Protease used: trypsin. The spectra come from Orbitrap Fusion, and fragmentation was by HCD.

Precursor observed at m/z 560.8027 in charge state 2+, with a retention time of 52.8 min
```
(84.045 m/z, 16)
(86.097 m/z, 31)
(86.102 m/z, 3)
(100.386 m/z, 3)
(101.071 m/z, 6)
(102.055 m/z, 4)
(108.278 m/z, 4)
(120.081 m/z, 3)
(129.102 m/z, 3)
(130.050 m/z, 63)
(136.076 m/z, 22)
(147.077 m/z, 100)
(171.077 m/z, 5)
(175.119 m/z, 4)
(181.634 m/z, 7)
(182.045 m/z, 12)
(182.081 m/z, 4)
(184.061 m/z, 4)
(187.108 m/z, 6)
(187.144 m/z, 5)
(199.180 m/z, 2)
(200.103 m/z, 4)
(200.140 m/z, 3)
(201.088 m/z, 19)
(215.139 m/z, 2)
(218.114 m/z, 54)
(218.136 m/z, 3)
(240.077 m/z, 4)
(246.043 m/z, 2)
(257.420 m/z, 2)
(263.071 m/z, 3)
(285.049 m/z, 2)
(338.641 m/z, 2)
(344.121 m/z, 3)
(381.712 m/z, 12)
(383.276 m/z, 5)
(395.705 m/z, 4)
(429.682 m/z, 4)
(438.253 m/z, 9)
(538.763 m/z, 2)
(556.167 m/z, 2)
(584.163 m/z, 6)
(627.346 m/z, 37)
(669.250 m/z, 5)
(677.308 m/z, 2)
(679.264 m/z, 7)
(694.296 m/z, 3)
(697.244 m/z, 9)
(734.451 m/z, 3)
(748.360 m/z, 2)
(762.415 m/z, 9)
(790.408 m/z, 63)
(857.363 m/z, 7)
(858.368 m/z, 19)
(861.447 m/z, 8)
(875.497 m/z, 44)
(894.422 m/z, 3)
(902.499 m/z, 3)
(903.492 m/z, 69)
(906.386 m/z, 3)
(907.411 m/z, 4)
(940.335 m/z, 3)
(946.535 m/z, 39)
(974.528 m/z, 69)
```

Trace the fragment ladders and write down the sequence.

From precursor m/z 560.8027 and charge 2+, the neutral mass comes to 1119.591 Da.

y series, C-terminal residue first, counted from water plus a proton (19.018):
y1 147.077: +128.059 = Q
y2 218.114: +71.037 = A
y? 894.422: +676.308 = a stretch of undetermined residues
The gap from the last y ion to the whole peptide (MH+) is 226.18, which corresponds to maybe L/I + L/I

b ions: N-terminus first, starting mass one proton (1.007):
b? 383.276: +382.269 = a stretch of undetermined residues
b? 627.346: +244.070 = a gap that may be D + E, or M(+15.99) + P (this step gives no order)
b? 790.408: +163.062 = Y
b? 903.492: +113.084 = L/I
b? 974.528: +71.036 = A
How far from the last b ion to MH+ minus water? 128.06 = Q

The complement of y 894.422 lies 156.09 from b 383.276: R

From these steps alone: {226.18}R{244.070}YLAQ. I and L are not distinguished.

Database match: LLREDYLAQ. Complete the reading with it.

Gap 226.18 -> LL (226.168)
Gap 244.070 -> ED (244.070)
Whole peptide: calculated 1119.592 Da, measured 1119.591.

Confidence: 99%
Interpreted peaks: immonium E-H2O (84.045) | immonium L/I (86.097) | immonium Q (101.071) | immonium E (102.055) | y1-NH3 (130.050) | immonium Y (136.076) | y1 (147.077) | a2 (199.180) | y2-H2O (200.103) | y2-NH3 (201.088) | y2 (218.114) | b3 (383.276) | b6++ (395.705) | b5 (627.346) | a6 (762.415) | b6 (790.408) | a7 (875.497) | y7 (894.422) | b7 (903.492) | a8 (946.535) | b8 (974.528)